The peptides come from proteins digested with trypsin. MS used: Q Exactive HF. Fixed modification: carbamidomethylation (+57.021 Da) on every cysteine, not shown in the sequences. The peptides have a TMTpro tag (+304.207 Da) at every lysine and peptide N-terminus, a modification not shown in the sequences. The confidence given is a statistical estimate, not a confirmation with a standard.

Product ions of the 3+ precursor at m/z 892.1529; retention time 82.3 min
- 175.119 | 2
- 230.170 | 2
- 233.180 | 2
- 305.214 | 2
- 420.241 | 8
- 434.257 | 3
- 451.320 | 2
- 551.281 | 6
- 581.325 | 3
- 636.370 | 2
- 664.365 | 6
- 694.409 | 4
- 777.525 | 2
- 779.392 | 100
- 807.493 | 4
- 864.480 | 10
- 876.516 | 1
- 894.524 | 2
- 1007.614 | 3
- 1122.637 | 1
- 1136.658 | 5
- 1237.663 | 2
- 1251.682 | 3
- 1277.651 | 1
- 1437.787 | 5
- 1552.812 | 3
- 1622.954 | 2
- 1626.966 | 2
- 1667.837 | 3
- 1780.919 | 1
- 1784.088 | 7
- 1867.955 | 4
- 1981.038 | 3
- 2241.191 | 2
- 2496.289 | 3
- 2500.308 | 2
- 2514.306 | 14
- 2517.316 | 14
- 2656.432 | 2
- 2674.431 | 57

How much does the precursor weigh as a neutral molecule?
A neutral mass of 2673.437 Da follows from (m/z − 1.00728) × 3.

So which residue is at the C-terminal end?
That is arginine (R).

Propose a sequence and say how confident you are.
1) EFLLSLDDSVDETEAVKR (high, 99%)

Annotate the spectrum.
2674.431 -> precursor; 1437.787 -> y10; 1136.658 -> y7; 694.409 -> b3; 1867.955 -> y14; 807.493 -> b4; 1552.812 -> y11; 1251.682 -> y8; 1667.837 -> b12; 1007.614 -> b6; 434.257 -> b1; 581.325 -> b2; 1981.038 -> y15; 894.524 -> b5; 2241.191 -> y17; 1237.663 -> b8; 2500.308 -> b17; 777.525 -> y4; 305.214 -> whole tag; 175.119 -> y1; 1780.919 -> y13; 1122.637 -> b7; 876.516 -> b5-H2O

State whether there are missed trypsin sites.
missed=1; after K17.